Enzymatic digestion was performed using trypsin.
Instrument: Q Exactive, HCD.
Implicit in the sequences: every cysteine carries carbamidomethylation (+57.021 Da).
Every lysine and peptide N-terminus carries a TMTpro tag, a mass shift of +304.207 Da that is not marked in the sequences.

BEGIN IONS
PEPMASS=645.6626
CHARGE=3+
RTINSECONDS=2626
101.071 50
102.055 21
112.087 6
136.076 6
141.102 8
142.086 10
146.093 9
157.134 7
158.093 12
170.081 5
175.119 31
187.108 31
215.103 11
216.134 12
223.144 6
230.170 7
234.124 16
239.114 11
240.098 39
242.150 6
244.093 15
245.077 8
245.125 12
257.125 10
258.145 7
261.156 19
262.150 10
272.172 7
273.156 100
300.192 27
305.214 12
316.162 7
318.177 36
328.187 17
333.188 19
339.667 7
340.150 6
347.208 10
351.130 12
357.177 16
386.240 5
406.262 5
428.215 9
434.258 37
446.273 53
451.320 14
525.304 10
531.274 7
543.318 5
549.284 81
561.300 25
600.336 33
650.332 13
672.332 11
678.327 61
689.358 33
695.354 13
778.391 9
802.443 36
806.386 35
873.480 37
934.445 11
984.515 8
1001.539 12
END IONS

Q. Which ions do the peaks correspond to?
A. 175.119 y1+ +R, 262.150 y2+ +S, 333.188 y3+ +A, 446.273 y4+ +I, 561.300 y5+ +D, 689.358 y6+ +Q, 802.443 y7+ +L, 873.480 y8+ +A, 1001.539 y9+ +Q, 434.258 b1+ +E, 549.284 b2+ +D, 678.327 b3+ +E, 806.386 b4+ +Q, 934.445 b5+ +Q, 158.093 y1-NH3+, 245.125 y2-NH3+, 316.162 y3-NH3+, 672.332 y6-NH3+, 984.515 y9-NH3+, 531.274 b2-H2O+, 406.262 a1+, 650.332 a3+, 778.391 a4+, 242.150 internal LQ, 244.093 internal QD, 245.077 internal DE, 257.125 internal QQ, 357.177 internal LQD, 428.215 internal ALQD, 101.071 Imm-Q, 102.055 Imm-E, 112.087 Imm-R-NH3, 305.214 whole tag

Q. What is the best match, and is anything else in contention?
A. EDEQQQALQDIASR
How sure: almost certain

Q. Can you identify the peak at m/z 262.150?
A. m/z 262.150 is y2+: the last 2 residues (SR), charge 1+.